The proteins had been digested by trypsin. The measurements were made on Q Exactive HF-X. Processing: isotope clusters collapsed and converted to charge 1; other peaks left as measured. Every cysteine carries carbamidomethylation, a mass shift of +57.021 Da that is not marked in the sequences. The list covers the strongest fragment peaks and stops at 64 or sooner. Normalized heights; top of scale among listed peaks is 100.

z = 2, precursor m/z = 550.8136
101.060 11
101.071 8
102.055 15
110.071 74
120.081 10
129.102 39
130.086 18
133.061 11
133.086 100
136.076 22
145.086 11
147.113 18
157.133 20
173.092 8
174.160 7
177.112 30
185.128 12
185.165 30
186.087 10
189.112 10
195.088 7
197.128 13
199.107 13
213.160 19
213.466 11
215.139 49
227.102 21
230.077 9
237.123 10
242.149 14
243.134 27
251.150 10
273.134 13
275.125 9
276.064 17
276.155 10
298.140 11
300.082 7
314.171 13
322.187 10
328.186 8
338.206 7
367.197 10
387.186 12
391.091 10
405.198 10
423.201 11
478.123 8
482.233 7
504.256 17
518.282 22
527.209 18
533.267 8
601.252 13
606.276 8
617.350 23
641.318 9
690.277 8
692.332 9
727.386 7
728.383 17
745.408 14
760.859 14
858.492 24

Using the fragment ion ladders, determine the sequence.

The precursor at m/z 550.8136 with charge 2+ has a neutral mass of 1099.613 Da.

Here is the y series, read from the C-terminus and starting from water plus a proton (19.018):
y1 147.113: +128.095 = K
y2 276.155: +129.042 = E
y3 405.198: +129.043 = E
y4 518.282: +113.084 = L/I
y5 617.350: +99.068 = V
y6 745.408: +128.058 = Q
y7 858.492: +113.084 = L/I
Last y ion to whole peptide (MH+): 242.13 = tentatively E + L/I, or K + N, order unknown

Partial sequence: [242.13 Da]LQVLEEK. Any L could be I.

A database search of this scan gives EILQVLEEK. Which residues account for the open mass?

The gap of 242.13 is EI, calculated 242.127.
Calculated mass 1099.612 Da; observed 1099.613 Da.

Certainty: 99%
Ion assignments: imm. Q (101.071), a1 (102.055), y1-H2O (129.102), y1-NH3 (130.086), y1 (147.113), a2 (215.139), b2 (243.134), y2 (276.155), b3-H2O (338.206), y3-H2O (387.186), y3 (405.198), y4 (518.282), y5 (617.350), y6-NH3 (728.383), y6 (745.408), y7 (858.492)